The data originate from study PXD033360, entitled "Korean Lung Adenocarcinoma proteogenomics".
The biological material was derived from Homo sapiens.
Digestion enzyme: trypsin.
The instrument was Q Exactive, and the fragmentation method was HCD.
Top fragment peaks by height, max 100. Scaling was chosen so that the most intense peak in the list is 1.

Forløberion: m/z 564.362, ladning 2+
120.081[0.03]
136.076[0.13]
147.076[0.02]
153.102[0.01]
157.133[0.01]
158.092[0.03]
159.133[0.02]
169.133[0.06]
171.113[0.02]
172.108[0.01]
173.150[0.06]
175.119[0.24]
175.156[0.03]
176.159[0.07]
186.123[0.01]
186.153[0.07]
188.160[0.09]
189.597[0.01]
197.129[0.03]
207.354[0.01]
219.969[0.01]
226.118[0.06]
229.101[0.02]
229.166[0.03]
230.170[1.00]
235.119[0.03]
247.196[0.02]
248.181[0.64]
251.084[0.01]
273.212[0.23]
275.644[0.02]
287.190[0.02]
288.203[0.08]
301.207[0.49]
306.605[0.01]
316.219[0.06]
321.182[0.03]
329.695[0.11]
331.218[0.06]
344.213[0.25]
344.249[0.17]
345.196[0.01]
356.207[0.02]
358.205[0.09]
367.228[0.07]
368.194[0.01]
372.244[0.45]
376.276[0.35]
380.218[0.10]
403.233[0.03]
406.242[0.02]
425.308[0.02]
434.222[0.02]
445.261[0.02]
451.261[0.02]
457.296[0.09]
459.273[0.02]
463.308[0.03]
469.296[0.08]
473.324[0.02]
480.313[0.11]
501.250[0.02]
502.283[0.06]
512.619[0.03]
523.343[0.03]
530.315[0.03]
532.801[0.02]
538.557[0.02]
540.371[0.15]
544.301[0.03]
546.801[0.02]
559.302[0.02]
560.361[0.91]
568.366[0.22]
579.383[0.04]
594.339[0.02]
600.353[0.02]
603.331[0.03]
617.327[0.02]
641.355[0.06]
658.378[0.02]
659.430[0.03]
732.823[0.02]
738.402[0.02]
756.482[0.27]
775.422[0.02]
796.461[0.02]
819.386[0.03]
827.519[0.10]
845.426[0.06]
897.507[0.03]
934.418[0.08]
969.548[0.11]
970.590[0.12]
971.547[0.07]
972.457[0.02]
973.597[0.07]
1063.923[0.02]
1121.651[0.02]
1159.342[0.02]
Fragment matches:
230.170 → intact tag
560.361 → y3
301.207 → b1
372.244 → b2
376.276 → y1
756.482 → y5
273.212 → a1
568.366 → b4
344.249 → a2
540.371 → a4
827.519 → y6
469.296 → b3
463.308 → y2
659.430 → y4
Sequence: (tmt)-AAPVPSK(tmt)
How sure: 0.98
Modified residues: a TMT 6/10/11-plex tag on the N-terminus and a TMT 6/10/11-plex tag on K7; Monoisotopic mass: 1126.7116 Da; Cleavages seen: 6 of 6; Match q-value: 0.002; Protein's organism: Homo sapiens
Further peaks fit a co-eluting peptide: (tmt)-NLC(cam)SDDTPMVRR (3+, m/z 564.95): y1 175.119, y2 331.218, b2 457.296, b3 617.327, y5 658.378, b5 819.386, b6 934.418